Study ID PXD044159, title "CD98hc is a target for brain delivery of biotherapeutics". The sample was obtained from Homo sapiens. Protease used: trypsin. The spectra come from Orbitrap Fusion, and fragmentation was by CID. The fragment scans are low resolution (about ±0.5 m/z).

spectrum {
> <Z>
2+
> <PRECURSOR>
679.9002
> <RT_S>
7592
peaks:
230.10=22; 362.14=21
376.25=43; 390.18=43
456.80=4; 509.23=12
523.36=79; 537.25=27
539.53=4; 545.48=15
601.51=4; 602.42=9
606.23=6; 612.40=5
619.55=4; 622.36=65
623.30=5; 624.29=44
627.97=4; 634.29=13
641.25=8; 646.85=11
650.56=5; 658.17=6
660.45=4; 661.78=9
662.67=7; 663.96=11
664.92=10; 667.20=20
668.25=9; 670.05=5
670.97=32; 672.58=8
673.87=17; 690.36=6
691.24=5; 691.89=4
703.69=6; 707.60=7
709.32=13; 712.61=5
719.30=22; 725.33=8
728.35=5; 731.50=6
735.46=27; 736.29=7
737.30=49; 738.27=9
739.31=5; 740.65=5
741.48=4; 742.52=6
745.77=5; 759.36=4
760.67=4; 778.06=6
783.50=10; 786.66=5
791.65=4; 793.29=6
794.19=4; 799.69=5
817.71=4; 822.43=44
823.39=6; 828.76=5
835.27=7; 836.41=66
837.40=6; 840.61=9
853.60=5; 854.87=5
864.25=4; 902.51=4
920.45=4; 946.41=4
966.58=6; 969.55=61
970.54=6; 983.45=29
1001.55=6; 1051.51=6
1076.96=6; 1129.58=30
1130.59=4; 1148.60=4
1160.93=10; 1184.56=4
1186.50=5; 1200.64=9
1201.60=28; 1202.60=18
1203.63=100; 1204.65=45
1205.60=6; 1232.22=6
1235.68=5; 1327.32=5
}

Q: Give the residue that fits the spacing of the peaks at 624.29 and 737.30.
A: gap=113.01; residue=leucine or isoleucine (L/I); residue mass=113.08

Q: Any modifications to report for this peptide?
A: Yes. What should be reported: a TMT 6/10/11-plex tag on the N-terminus, carbamidomethylation on C1 and a TMT 6/10/11-plex tag on K7.

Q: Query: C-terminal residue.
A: Lysine [K].

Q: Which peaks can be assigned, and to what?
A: y1 = 376.25; y2 = 523.36; y3 = 622.36; y4 = 735.46; y5 = 822.43; y6 = 969.55; b1 = 390.18; b2 = 537.25; b3 = 624.29; b4 = 737.30; b5 = 836.41; b6 = 983.45; b3-H2O = 606.23; b4-H2O = 719.30; a1 = 362.14; a2 = 509.23; a4 = 709.32; precursor-H2O++ = 670.97; y3 13C = 623.30; y4 13C = 736.29; b4 13C = 738.27; y5 13C = 823.39; b5 13C = 837.40; y6 13C = 970.54

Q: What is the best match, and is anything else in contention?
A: (+229.16)-C(+57.02)FSIVFK(+229.16) - 99%

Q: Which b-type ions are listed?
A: b1, b2, b3, b4, b5 and b6.

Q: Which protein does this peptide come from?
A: 1-phosphatidylinositol 4,5-bisphosphate phosphodiesterase delta-1 (PLCD1, P51178), residues 96 to 102.

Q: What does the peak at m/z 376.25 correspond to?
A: m/z: 376.25 | Ion: y1 | Description: the last residue (K), charge 1+